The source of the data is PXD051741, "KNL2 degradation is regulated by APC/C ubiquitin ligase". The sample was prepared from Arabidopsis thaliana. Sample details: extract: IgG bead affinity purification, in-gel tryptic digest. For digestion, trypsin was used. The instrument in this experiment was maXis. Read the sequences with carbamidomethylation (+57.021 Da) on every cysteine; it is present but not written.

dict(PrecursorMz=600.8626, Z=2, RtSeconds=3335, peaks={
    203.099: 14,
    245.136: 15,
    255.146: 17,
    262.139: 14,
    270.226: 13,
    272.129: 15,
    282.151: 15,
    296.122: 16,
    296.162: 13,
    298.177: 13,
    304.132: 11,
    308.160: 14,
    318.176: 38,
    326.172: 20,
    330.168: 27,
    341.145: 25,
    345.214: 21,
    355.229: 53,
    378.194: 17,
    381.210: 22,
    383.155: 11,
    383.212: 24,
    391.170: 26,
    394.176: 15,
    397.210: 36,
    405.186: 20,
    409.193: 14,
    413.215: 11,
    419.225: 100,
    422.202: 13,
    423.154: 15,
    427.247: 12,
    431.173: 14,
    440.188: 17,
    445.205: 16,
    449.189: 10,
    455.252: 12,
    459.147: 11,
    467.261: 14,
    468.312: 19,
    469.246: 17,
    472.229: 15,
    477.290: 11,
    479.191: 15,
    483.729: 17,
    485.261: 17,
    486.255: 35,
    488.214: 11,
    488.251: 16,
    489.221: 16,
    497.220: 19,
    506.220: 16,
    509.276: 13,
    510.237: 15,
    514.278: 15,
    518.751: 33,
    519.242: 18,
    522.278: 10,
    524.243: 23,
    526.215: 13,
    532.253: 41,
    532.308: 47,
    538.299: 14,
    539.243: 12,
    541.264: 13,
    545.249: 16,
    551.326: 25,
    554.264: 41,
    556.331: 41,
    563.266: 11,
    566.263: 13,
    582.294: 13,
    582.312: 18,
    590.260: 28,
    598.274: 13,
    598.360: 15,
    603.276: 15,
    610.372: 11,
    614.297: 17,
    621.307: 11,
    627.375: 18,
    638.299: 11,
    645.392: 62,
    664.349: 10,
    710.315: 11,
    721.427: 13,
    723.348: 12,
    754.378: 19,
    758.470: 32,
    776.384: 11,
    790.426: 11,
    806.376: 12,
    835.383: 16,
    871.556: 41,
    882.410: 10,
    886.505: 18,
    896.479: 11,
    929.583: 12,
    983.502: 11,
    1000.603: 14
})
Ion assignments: 318.176 = y3 +GNK, 419.225 = y4 +T, 532.308 = y5 +I, 645.392 = y6 +L, 758.470 = y7 +L, 871.556 = y8 +L, 1000.603 = y9 +E, 330.168 = b3 +SLE, 556.331 = b5 +LL, 627.375 = y6-H2O
Rank 1: SLELLLITGNK
Probability correct: 0.99
Calculated monoisotopic mass: 1199.7125 Da | Precursor error: -1.6 ppm | Share of listed intensity explained: 22% | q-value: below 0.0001 | Neutral mass: 1199.711 Da | Residues the ladder does not order: S1-L2, G9-K11